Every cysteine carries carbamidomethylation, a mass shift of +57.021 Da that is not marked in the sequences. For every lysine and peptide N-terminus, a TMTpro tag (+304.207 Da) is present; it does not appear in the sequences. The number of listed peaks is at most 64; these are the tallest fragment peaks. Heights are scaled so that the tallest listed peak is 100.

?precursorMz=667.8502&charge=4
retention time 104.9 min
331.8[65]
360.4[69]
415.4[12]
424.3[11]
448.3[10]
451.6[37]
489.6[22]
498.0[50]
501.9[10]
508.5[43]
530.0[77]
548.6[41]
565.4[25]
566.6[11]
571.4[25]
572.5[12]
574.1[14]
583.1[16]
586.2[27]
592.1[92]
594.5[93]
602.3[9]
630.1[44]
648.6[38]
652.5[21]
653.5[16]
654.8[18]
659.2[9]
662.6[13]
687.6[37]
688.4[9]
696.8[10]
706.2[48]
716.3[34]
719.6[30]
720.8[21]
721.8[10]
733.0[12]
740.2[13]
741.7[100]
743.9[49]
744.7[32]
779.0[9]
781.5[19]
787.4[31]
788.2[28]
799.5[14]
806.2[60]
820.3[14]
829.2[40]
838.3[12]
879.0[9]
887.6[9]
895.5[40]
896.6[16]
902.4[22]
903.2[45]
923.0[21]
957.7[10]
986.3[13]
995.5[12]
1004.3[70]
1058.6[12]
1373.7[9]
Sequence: LAYENYEADLSTFQGPGGK [0.99]
Modified residues: only the fixed ones
Mass error: +1.5 ppm
Matched intensity: 58%
Bond coverage: 16 of 18
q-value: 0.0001
Measured neutral mass: 2667.372 Da
Peak assignments:
331.8,y4 2+
360.4,y5 2+
451.6,y1
489.6,b2
498.0,y7 2+
508.5,y2
565.4,y3
583.1,y9-H2O 2+
592.1,y9 2+
648.6,y10 2+
652.5,b3
662.6,y4
687.6,b9 2+
706.2,y11 2+
719.6,y5
741.7,y12 2+
743.9,b10 2+
781.5,b4
787.4,b11 2+
806.2,y13 2+
829.2,b12-H2O 2+
838.3,b12 2+
887.6,y14 2+
895.5,b5
896.6,b5 isotope
1004.3,b15 2+
1058.6,b6
1373.7,b9

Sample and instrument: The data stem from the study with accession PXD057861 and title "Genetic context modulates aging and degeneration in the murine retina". Species of origin: Mus musculus. The sample: material: retina; mixed conditions: nine mouse strains at 4, 12 and 18 months, both sexes, plus pooled carrier channel. Proteolysis: trypsin. Instrument: Orbitrap Eclipse, CID. Expect fragment mass errors of up to 0.5 m/z.